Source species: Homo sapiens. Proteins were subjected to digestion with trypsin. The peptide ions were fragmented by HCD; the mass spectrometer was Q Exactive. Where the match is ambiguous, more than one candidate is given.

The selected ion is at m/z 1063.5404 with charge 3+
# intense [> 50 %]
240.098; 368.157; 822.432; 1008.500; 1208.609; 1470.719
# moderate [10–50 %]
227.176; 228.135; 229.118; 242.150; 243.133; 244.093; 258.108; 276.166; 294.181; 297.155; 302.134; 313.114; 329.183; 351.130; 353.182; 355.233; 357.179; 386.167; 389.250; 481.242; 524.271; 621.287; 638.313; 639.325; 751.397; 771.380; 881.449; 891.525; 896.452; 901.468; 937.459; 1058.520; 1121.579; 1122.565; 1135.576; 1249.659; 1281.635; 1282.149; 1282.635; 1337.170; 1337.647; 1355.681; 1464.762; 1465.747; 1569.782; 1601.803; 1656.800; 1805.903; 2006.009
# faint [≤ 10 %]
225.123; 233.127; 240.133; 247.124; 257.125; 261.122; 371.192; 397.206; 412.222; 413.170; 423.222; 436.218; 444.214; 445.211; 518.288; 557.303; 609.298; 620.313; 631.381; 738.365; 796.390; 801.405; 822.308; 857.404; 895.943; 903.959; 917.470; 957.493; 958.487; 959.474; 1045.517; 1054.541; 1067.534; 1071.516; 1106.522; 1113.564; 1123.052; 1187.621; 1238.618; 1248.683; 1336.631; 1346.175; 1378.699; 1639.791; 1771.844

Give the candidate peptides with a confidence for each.
#1 EQQLQSTLQQAQGFHSEIEDFLLELTR 0.99

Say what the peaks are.
240.098 is b2-H2O, 257.125 is internal-AQG, 258.108 is b2, 276.166 is y2, 329.183 is internal-LQS, 368.157 is b3-H2O, 386.167 is b3, 389.250 is y3, 481.242 is b4-H2O, 518.288 is y4, 609.298 is b5-H2O, 631.381 is y5, 801.405 is y13^2+, 891.525 is y7, 958.487 is y16-H2O^2+, 1058.520 is y18-NH3^2+, 1122.565 is y19-NH3^2+, 1187.621 is y20^2+, 1238.618 is b11-NH3, 1248.683 is y10, 1281.635 is y22^2+, 1337.170 is y23-NH3^2+, 1464.762 is y12, 1569.782 is b14-H2O, 1601.803 is y13, 1805.903 is y15

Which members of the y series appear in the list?
y2, y3, y4, y5, y7, y10, y12, y13, y15, y20 and y22.

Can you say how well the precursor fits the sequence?
The m/z calculates to 1063.5335, so the error is +6.5 ppm.